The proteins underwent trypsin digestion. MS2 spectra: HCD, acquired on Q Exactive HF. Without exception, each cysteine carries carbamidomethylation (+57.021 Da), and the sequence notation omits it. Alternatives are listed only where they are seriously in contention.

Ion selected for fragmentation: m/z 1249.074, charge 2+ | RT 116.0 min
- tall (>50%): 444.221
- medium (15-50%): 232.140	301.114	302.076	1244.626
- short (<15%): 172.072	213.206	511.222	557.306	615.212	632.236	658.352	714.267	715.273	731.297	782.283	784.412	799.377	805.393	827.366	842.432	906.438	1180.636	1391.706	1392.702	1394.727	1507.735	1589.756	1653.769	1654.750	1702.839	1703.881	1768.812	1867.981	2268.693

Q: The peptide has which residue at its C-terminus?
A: R, that is, arginine.

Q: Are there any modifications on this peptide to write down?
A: Yes. Mods: oxidation on M9 and oxidation on M16.

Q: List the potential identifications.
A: GNEMAEVLM(+15.99)DFPQLTM(+15.99)TLPDGR
Assignment confidence: near certain
Not ruled out: none

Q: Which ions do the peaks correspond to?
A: {"232.140": "y2+", "444.221": "y4+", "557.306": "y5+", "658.352": "y6+", "805.393": "y7+", "906.438": "y8+", "1244.626": "y11+", "1391.706": "y12+", "1653.769": "y14+", "172.072": "b2+", "301.114": "b3+", "632.236": "b6+", "731.297": "b7+", "1180.636": "y11-CH4SO+", "1589.756": "y14-CH4SO+", "1702.839": "y15-CH4SO+", "615.212": "b6-NH3+", "714.267": "b7-NH3+", "827.366": "b8-NH3+", "1392.702": "y12+ isotope"}

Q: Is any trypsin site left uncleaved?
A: Zero.